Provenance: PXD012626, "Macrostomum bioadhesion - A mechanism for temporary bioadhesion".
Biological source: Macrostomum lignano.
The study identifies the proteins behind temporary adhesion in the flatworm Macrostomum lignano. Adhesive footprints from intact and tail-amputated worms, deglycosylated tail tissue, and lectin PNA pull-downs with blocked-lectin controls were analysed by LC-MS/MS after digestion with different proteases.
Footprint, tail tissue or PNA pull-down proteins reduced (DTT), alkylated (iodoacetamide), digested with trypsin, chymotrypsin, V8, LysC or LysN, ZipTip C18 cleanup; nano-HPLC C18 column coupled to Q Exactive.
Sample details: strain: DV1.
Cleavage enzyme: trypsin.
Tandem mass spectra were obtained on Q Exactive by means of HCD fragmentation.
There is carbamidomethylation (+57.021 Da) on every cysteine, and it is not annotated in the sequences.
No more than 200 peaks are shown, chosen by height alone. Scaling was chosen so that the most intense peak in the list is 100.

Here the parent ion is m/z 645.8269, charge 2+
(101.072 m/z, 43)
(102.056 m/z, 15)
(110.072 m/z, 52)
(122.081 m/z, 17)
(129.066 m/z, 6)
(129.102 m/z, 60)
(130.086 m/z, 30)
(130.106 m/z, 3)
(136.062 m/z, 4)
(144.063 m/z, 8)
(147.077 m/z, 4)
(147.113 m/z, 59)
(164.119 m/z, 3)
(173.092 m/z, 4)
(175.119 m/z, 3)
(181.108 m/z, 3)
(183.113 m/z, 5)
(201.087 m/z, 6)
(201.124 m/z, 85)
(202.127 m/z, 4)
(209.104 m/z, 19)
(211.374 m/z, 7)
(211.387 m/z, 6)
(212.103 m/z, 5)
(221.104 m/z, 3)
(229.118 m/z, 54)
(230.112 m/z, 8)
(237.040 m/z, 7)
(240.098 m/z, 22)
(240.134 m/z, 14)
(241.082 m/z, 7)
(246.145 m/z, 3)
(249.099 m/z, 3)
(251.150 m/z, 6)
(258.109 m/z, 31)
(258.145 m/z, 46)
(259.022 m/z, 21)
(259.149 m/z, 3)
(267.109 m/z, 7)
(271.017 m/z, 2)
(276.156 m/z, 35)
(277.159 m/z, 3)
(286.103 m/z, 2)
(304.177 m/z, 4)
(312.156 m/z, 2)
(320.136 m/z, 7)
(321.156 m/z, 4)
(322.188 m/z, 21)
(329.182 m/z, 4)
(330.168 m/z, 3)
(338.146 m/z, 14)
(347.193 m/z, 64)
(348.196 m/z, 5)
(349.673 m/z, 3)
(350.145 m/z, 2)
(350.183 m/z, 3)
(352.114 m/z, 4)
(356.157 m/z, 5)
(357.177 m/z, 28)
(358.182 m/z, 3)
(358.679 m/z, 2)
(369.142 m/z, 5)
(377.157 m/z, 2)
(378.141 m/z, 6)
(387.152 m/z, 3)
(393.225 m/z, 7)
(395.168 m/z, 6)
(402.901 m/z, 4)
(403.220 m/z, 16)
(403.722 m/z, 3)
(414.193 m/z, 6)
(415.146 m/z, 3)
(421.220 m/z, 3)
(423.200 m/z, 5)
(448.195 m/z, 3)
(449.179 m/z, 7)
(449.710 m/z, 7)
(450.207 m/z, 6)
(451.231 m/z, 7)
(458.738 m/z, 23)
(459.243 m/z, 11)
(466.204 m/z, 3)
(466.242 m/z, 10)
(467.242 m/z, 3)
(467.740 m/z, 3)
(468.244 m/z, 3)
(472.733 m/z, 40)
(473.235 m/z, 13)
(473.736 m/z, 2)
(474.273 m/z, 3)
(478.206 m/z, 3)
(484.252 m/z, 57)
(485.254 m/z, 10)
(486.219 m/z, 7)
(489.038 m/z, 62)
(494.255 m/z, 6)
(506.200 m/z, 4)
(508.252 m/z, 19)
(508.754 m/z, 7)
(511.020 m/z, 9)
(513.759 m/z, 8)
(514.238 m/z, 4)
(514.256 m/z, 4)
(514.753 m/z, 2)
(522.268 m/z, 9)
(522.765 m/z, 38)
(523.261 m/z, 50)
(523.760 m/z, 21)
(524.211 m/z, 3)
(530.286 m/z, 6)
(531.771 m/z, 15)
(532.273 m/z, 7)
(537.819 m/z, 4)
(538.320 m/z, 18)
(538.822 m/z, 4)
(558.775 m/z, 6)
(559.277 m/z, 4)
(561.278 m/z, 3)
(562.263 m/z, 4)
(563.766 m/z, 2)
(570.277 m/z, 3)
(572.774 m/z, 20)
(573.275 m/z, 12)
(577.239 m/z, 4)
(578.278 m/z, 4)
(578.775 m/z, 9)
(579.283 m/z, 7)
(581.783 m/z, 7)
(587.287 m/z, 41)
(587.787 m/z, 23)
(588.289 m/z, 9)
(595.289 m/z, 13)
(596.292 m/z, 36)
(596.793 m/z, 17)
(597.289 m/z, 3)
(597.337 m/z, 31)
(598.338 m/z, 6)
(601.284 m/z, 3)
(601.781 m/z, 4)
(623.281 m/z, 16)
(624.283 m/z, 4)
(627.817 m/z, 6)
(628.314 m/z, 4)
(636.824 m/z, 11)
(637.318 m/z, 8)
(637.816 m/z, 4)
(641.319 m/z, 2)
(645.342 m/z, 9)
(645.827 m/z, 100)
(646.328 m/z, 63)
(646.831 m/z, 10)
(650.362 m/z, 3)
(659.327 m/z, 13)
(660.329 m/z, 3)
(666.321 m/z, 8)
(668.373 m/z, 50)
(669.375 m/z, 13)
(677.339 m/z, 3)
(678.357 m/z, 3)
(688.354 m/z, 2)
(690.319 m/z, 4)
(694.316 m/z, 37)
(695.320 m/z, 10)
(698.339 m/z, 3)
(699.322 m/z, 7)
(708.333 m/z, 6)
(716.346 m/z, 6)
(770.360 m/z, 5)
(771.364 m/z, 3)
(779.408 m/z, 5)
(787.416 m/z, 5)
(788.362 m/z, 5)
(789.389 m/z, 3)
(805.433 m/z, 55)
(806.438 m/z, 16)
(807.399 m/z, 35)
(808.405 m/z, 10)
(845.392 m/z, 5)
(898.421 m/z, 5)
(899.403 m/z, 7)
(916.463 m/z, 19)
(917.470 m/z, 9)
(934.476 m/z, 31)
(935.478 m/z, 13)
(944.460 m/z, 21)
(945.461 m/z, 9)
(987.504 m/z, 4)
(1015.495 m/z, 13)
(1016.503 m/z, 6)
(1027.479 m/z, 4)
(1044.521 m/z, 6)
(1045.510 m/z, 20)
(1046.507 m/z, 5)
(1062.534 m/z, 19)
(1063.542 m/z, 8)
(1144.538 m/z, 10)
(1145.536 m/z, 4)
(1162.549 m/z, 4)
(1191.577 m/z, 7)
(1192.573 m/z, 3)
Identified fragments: 101.072 Imm-Q, 102.056 Imm-E, 110.072 Imm-H, 129.102 y1-H2O, 130.086 y1-NH3, 130.106 y1-H2O M+1, 147.113 y1, 173.092 int(AE-CO), 181.108 int(HA-CO), 201.087 int(AE), 201.124 a2, 202.127 a2 M+1, 209.104 int(HA), 229.118 b2, 230.112 int(EQ-CO), 240.098 int(EQ-H2O), 249.099 int(EH-H2O), 251.150 int(LH), 258.109 int(EQ), 258.145 y2-H2O, 259.149 y2-H2O M+1, 267.109 int(EH), 276.156 y2, 277.159 y2 M+1, 320.136 int(EHA-H2O), 322.188 int(HAL), 329.182 a3, 330.168 y3-NH3, 338.146 int(EHA), 347.193 y3, 348.196 y3 M+1, 357.177 b3, 358.182 b3 M+1, 369.142 int(EQE-H2O), 377.157 int(QEH-H2O), 387.152 int(EQE), 393.225 int(ALHA), 395.168 int(QEH), 403.220 y7++, 403.722 y7++ M+1, 451.231 int(EHAL), 458.738 y8-H2O++, 459.243 int(HALH), 466.204 int(QEHA), 466.242 y4-H2O, 467.242 y4-H2O M+1, 467.740 y8++, 468.244 y8++ M+1, 472.733 b8++, 473.235 b8++ M+1, 473.736 b8++ M+2, 484.252 y4, 485.254 y4 M+1, 486.219 b4, 508.252 b9++, 508.754 b9++ M+1, 522.765 y9-H2O++, 523.261 y9-NH3++, 523.760 y9-NH3++ M+1, 524.211 int(EQEH), 531.771 y9++, 532.273 y9++ M+1, 563.766 b10-H2O++, 572.774 b10++, 573.275 b10++ M+1, 587.287 y10-H2O++, 587.787 y10-H2O++ M+1, 588.289 y10-H2O++ M+2, 596.292 y10++, 596.793 y10++ M+1, 597.289 y10++ M+2, 597.337 y5, 598.338 y5 M+1, 623.281 b5, 624.283 b5 M+1, 636.824 precursor-H2O++, 637.318 precursor-NH3++, 637.816 precursor-NH3++ M+1, 645.827 precursor++, 646.328 precursor++ M+1, 646.831 precursor++ M+2, 650.362 y6-H2O, 666.321 a6, 668.373 y6, 669.375 y6 M+1, 694.316 b6, 695.320 b6 M+1, 779.408 a7, 787.416 y7-H2O, 789.389 b7-H2O, 805.433 y7, 806.438 y7 M+1, 807.399 b7, 808.405 b7 M+1, 916.463 y8-H2O, 917.470 y8-H2O M+1, 934.476 y8, 935.478 y8 M+1, 944.460 b8, 945.461 b8 M+1, 987.504 a9, 1015.495 b9, 1016.503 b9 M+1, 1044.521 y9-H2O, 1045.510 y9-NH3, 1046.507 y9-NH3 M+1, 1062.534 y9, 1063.542 y9 M+1, 1144.538 b10, 1145.536 b10 M+1, 1191.577 y10, 1192.573 y10 M+1
Peptide: VEQEHALHAEK (0.99)
Monoisotopic mass: 1289.6364 Da | Mass error: +2.2 ppm | Intensity explained: 79% | Bond coverage: 10 of 10 | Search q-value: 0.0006 | Measured neutral mass: 1289.639 Da